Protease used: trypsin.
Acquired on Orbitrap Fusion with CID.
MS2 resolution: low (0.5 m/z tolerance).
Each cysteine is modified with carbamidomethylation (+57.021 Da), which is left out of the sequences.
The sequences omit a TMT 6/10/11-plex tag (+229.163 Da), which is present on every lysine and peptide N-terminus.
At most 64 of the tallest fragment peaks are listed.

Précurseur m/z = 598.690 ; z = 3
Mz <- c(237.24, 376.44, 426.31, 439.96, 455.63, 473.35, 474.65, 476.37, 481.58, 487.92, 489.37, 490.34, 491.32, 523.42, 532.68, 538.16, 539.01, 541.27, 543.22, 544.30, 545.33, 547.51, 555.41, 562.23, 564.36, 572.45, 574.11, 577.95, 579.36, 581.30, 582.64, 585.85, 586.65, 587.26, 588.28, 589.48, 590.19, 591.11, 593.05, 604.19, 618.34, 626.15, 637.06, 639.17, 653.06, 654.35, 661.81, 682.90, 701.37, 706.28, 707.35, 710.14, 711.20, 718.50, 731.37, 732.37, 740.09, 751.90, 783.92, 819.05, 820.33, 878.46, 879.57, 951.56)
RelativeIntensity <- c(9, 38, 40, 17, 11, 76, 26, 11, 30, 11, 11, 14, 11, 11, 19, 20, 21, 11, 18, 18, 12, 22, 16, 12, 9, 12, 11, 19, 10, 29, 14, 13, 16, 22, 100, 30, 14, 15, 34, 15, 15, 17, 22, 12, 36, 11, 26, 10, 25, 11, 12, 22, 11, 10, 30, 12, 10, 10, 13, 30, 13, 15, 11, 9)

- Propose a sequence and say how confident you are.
  LQFIFTNIDPK (confidence 99%)

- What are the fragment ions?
  588.28: y3+
473.35: y2+
589.48: y3+ isotope
731.37: b4+
701.37: y4+
710.14: b10++
547.51: b7++
439.96: b5++
878.46: b5+
618.34: b3+
490.34: b6++
732.37: b4+ isotope
237.24: y2++

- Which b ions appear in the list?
  b3, b4, b5, b6, b7 and b10.

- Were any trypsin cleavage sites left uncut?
  No missed sites.